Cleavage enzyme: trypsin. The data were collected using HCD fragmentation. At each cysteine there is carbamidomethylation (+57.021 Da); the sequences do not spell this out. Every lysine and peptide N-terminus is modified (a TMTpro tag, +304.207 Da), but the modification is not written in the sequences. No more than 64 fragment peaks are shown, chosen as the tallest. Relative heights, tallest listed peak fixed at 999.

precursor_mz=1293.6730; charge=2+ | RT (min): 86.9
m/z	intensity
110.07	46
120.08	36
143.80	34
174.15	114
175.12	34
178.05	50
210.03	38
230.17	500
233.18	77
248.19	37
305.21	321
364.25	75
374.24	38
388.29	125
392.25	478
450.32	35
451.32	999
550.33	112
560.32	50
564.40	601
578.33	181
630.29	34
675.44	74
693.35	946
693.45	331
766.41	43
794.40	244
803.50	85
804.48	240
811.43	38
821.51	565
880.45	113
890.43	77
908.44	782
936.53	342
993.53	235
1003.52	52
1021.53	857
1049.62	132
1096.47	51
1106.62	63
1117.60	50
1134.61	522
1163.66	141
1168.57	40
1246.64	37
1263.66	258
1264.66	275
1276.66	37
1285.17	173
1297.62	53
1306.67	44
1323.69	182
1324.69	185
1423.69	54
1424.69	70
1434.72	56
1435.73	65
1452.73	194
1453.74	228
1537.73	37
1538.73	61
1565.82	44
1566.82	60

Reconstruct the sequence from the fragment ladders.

With m/z 1293.6730 and charge 2+, the precursor has a neutral mass of 2585.331 Da.

y series, reading in from the C-terminus, initial value water plus a proton (19.018):
y1 451.32: +432.30 = K(+304.21)
y2 564.40: +113.08 = L/I
y3 693.45: +129.05 = E
y4 821.51: +128.06 = Q
y5 936.53: +115.02 = D
y6 1049.62: +113.09 = L/I
y7 1163.66: +114.04 = N
y8 1323.69: +160.03 = C(+57.02)
y9 1452.73: +129.04 = E
y10 1565.82: +113.09 = L/I
Subtract the last y ion from the whole peptide (MH+): 1020.52 = an unassigned stretch

b series, read from the N-terminus, starting from a proton (1.007):
b1 392.25: +391.24 = S with the terminal +304.21
b2 578.33: +186.08 = W
b3 693.35: +115.02 = D
b4 794.40: +101.05 = T
b5 908.44: +114.04 = N
b6 1021.53: +113.09 = L/I
b7 1134.61: +113.08 = L/I
b8 1263.66: +129.05 = E
b9 1423.69: +160.03 = C(+57.02)
b10 1537.73: +114.04 = N

The spectrum is assigned to SWDTNLIECNLDQELK, calculated mass 2585.329 Da. Note that the steps do not separate L from I.

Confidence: very high
Marked peaks: 305.21 [whole tag]; 364.25 [a1]; 392.25 [b1]; 451.32 [y1]; 550.33 [a2]; 560.32 [b2-H2O]; 564.40 [y2]; 578.33 [b2]; 675.44 [y3-H2O]; 693.35 [b3]; 693.45 [y3]; 766.41 [a4]; 794.40 [b4]; 803.50 [y4-H2O]; 804.48 [y4-NH3]; 821.51 [y4]; 880.45 [a5]; 890.43 [b5-H2O]; 908.44 [b5]; 936.53 [y5]; 993.53 [a6]; 1003.52 [b6-H2O]; 1021.53 [b6]; 1049.62 [y6]; 1106.62 [a7]; 1134.61 [b7]; 1163.66 [y7]; 1246.64 [b8-NH3]; 1263.66 [b8]; 1264.66 [b8 13C]; 1285.17 [parent-NH3^2]; 1306.67 [y8-NH3]; 1323.69 [y8]; 1324.69 [y8 13C]; 1423.69 [b9]; 1424.69 [b9 13C]; 1434.72 [y9-H2O]; 1435.73 [y9-H2O 13C]; 1452.73 [y9]; 1453.74 [y9 13C]; 1537.73 [b10]; 1538.73 [b10 13C]; 1565.82 [y10]; 1566.82 [y10 13C]